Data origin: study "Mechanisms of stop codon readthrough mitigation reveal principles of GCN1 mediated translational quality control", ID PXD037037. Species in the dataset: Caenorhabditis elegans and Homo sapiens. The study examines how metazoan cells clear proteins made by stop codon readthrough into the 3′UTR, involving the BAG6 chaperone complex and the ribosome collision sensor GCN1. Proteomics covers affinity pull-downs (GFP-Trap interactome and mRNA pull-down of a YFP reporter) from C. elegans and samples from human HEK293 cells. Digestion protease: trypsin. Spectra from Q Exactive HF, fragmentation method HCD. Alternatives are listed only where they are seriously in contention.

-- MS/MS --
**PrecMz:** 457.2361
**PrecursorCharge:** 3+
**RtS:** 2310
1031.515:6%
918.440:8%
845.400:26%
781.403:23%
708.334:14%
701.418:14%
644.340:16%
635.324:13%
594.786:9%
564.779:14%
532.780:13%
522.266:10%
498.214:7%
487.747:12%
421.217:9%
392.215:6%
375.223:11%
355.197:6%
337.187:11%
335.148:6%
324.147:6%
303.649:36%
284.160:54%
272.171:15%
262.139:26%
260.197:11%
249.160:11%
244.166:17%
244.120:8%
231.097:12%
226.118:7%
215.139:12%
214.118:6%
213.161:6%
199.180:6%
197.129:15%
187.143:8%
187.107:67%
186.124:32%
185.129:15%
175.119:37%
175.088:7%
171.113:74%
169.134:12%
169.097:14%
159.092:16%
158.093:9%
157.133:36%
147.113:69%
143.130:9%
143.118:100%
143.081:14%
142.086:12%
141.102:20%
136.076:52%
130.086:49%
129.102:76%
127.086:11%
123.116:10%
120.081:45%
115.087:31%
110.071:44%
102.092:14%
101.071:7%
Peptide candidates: {"VAAPK[Carboxymethyl]HWM[Oxidation]LDK": "favoured"}
Observed mass: 1368.686 Da
Ions assigned: imm. H at 110.071 | y1-H2O at 129.102 | y1-NH3 at 130.086 | a2 at 143.118 | y1 at 147.113 | imm. W at 159.092 | b2 at 171.113 | y2 at 262.139 | internal-APK[Carboxymethyl] at 355.197 | y3 at 375.223 | internal-PK[Carboxymethyl]H at 421.217 | y4 at 522.266 | y8-CH4SO++ at 532.780 | y8++ at 564.779 | b6-H2O at 644.340 | y5 at 708.334 | y6-CH4SO at 781.403 | y6 at 845.400 | y7 at 1031.515